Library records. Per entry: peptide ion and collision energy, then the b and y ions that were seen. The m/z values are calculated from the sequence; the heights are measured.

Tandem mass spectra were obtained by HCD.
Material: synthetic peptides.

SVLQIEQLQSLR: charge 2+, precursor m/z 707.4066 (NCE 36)
  175.119 (171) y1
  187.108 (488) b2
  288.203 (60) y2
  300.192 (183) b3
  375.235 (199) y3
  428.250 (95) b4
  503.294 (221) y4
  541.334 (15) b5
  616.378 (215) y5
  744.436 (401) y6
  873.479 (998) y7
  986.563 (999) y8
  1114.621 (426) y9
  1227.706 (177) y10

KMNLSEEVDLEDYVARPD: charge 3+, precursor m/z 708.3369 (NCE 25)
  134.045 (61) y1
  231.098 (943) y2
  360.687 (32) y6++
  387.199 (240) y3
  458.236 (572) y4
  466.231 (60) b8++
  487.270 (110) b4
  523.745 (106) b9++
  539.264 (41) y9++
  557.304 (451) y5
  574.302 (46) b5
  580.287 (120) b10++
  644.808 (52) b11++
  703.344 (100) b6
  720.367 (248) y6
  783.853 (74) b13++
  832.387 (122) b7
  833.387 (46) b14++
  835.394 (407) y7
  931.455 (155) b8
  946.957 (999) b16++
  964.437 (212) y8
  1046.482 (349) b9
  1159.566 (64) b10
  1403.636 (54) b12

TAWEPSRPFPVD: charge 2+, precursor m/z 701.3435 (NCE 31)
  134.045 (6) y1
  173.092 (81) b2
  233.113 (9) y2
  330.166 (92) y3
  359.171 (99) b3
  457.740 (55) y8++
  488.214 (71) b4
  536.764 (7) b9++
  574.287 (13) y5
  730.388 (12) y6
  817.420 (35) y7
  828.400 (27) b7
  914.473 (999) y8
  925.453 (7) b8
  1043.516 (229) y9
  1072.521 (85) b9
  1229.595 (94) y10

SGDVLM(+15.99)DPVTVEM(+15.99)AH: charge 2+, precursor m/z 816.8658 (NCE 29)
  145.061 (48) b2
  156.077 (196) y1
  227.114 (96) y2
  260.088 (999) b3
  359.156 (542) b4
  374.149 (168) y3
  450.218 (52) y8++
  472.240 (275) b5
  503.192 (312) y4
  507.732 (15) y9++
  581.249 (33) y10++
  602.260 (175) y5
  619.276 (112) b6
  637.791 (65) y11++
  687.326 (12) y12++
  703.308 (330) y6
  734.303 (128) b7
  802.376 (51) y7
  831.355 (9) b8
  899.429 (721) y8
  930.424 (36) b9
  1014.456 (371) y9
  1031.471 (16) b10
  1130.540 (10) b11
  1161.491 (283) y10
  1259.582 (6) b12
  1274.576 (155) y11

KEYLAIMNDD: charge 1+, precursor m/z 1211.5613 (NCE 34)
  249.072 (28) y2
  258.145 (394) b2
  363.115 (133) y3
  421.208 (266) b3
  494.155 (141) y4
  534.292 (370) b4
  605.329 (999) b5
  607.239 (32) y5
  678.276 (32) y6
  718.413 (675) b6
  849.454 (229) b7
  963.497 (43) b8
  1078.524 (70) b9

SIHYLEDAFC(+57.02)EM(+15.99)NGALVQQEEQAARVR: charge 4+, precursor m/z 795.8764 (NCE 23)
  175.119 (139) y1
  234.145 (42) y6+++
  338.182 (198) b3
  429.703 (47) b7++
  465.222 (144) b8++
  501.246 (143) b4
  538.756 (129) b9++
  543.786 (63) y9++
  605.976 (134) y16+++
  607.815 (206) y10++
  614.330 (152) b5
  618.771 (60) b10++
  657.350 (429) y11++
  683.293 (62) b11++
  702.334 (347) y18+++
  713.892 (596) y12++
  743.372 (207) b6
  749.410 (442) y13++
  751.356 (105) y19+++
  777.921 (999) y14++
  834.942 (960) y15++
  858.399 (345) b7
  908.460 (633) y16++
  929.436 (991) b8
  972.981 (626) y17++
  1052.997 (342) y18++
  1076.505 (478) b9
  1126.531 (55) y19++
  1236.535 (104) b10
  1365.578 (65) b11

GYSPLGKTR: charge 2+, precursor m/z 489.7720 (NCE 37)
  175.119 (162) y1
  221.092 (449) b2
  231.145 (4) y4++
  276.167 (69) y2
  287.687 (70) y5++
  308.124 (84) b3
  336.214 (578) y6++
  379.730 (181) y7++
  404.262 (66) y3
  461.283 (918) y4
  574.367 (599) y5
  671.420 (999) y6
  758.452 (469) y7
  804.425 (7) b8

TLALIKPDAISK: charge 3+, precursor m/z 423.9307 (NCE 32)
  147.113 (158) y1
  215.139 (427) b2
  234.145 (424) y2
  286.176 (111) b3
  315.676 (45) y6++
  347.229 (59) y3
  379.724 (170) y7++
  399.260 (13) b4
  418.266 (185) y4
  436.266 (58) y8++
  492.808 (99) y9++
  528.327 (317) y10++
  533.293 (64) y5
  584.869 (20) y11++
  630.346 (999) y6
  758.441 (338) y7
  871.525 (170) y8
  984.609 (11) y9
  1055.646 (3) y10

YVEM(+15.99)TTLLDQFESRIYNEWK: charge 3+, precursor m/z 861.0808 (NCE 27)
  147.113 (66) y1
  263.139 (647) b2
  333.192 (215) y2
  392.182 (229) b3
  539.217 (85) b4
  612.804 (66) y9++
  640.265 (71) b5
  686.338 (65) y10++
  750.367 (177) y11++
  807.881 (449) y12++
  852.425 (66) y6
  864.423 (786) y13++
  865.409 (253) b14++
  920.965 (373) y14++
  921.951 (130) b15++
  971.489 (558) y15++
  1022.013 (765) y16++
  1095.530 (392) y17++
  1160.052 (999) y18++
  1209.586 (75) y19++

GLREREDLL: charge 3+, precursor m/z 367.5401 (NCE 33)
  132.102 (86) y1
  171.113 (10) b2
  306.682 (33) b5++
  327.214 (8) b3
  371.204 (47) b6++
  428.717 (999) b7++
  456.257 (11) b4
  485.259 (12) b8++

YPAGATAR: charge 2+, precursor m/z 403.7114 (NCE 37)
  175.119 (199) y1
  246.156 (24) y2
  261.123 (54) b2
  322.180 (114) y7++
  332.160 (7) b3
  347.204 (50) y3
  418.241 (46) y4
  475.262 (591) y5
  546.299 (999) y6
  643.352 (185) y7